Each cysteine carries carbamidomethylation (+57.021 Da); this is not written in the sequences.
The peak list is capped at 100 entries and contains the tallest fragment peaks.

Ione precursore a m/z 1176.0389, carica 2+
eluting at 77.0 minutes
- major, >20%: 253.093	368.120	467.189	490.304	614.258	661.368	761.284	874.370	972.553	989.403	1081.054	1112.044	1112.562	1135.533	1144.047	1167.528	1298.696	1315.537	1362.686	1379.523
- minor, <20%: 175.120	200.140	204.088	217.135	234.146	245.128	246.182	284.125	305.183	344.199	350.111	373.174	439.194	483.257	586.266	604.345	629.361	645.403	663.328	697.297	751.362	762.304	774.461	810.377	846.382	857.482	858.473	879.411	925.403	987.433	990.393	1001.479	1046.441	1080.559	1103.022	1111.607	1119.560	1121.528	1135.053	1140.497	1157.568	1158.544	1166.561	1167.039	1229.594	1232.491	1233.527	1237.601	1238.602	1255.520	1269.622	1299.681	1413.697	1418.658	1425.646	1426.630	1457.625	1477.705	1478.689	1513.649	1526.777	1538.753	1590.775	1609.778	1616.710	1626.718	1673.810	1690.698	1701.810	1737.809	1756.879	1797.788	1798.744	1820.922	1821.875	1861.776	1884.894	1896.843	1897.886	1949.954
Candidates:
#1 HDDVFM[Oxidation]LDGEGM[Oxidation]PTIGNPFVK - 0.99
Modifications: oxidation on M6 and oxidation on M12
Theoretical neutral mass: 2350.0610 Da
Matched intensity: 60%
Backbone bonds with an ion: 15 of 20
Source protein: Heat shock protein 40 (Hsp, D7FQK4)
Position in protein: 326-346
Species: Ectocarpus siliculosus
Observed mass: 2350.063 Da
Peak labels:
246.182 y2
490.304 y4
604.345 y5
661.368 y6
774.461 y7
972.553 y9
1362.686 y13
1477.705 y14
1590.775 y15
1737.809 y16
1884.894 y17
253.093 b2
368.120 b3
467.189 b4
614.258 b5
761.284 b6
874.370 b7
989.403 b8
1046.441 b9
1232.491 b11
1379.523 b12
1690.698 b15
1861.776 b17
857.482 y8-H2O
858.473 y8-NH3
1413.697 y14-CH4SO
350.111 b3-H2O
697.297 b6-CH4SO
810.377 b7-CH4SO
925.403 b8-CH4SO
1315.537 b12-CH4SO
1626.718 b15-CH4SO
1797.788 b17-CH4SO
439.194 a4
586.266 a5
846.382 a7
1144.047 precursor-CH4SO^2+
1167.039 precursor-H2O^2+
1167.528 precursor-NH3^2+
217.135 internal-PF-CO
245.128 internal-PF
344.199 internal-PFV
483.257 internal-PTIGN

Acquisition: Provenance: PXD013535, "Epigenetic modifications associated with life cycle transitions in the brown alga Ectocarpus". organism=Ectocarpus siliculosus. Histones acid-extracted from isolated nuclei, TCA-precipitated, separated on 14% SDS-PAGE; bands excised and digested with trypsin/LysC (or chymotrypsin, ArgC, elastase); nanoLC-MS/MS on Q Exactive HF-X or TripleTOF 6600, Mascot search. Digestion: trypsin. The measurements used Q Exactive HF-X as the mass spectrometer and HCD for fragmentation.